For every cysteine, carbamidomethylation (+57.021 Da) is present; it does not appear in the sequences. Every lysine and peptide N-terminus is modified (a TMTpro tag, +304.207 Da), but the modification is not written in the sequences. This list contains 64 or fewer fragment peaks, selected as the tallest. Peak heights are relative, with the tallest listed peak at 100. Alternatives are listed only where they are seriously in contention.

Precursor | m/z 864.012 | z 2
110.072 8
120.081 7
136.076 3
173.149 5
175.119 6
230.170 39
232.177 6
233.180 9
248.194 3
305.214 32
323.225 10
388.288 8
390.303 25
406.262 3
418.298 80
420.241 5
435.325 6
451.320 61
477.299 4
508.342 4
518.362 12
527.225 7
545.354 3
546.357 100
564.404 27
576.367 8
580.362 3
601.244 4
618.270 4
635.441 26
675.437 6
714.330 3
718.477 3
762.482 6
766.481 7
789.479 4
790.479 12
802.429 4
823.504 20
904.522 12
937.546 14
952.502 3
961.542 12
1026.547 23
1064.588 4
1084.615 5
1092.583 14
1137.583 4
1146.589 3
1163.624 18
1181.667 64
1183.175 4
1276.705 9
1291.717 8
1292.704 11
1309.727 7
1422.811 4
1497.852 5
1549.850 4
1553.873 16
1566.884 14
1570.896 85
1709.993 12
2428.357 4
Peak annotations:
451.320 → y1 +K
564.404 → y2 +L
635.441 → y3 +A
766.481 → y4 +M
823.504 → y5 +G
937.546 → y6 +N
1084.615 → y7 +F
1181.667 → y8 +P
1309.727 → y9 +Q
418.298 → b1 +L
546.357 → b2 +Q
790.479 → b4 +PF
904.522 → b5 +N
961.542 → b6 +G
1092.583 → b7 +M
1163.624 → b8 +A
1276.705 → b9 +L
1292.704 → y9-NH3
1146.589 → b8-NH3
390.303 → a1
518.362 → a2
762.482 → a4
1064.588 → a7
618.270 → internal-PFNGMA
120.081 → F immonium
305.214 → cleaved tag
Peptide: LQPFNGMALK - 99%
Calculated mass: 1726.0097 Da; Backbone bonds with an ion: 9 of 9; Protein: Mitochondrial import inner membrane translocase subunit TIM50 (TIMM50, A0A9F2QYU3); Position in protein: 218-227; Residues whose order the peaks leave open: none

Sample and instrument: The biological material was derived from Python bivittatus. Sample details: material: heart ventricle tissue; mixed: pooled feeding timepoints (TMT multiplex). For digestion, trypsin was used. Data acquired on Q Exactive HF-X. Fragments with a clear isotope pattern were recalculated as singly charged ions.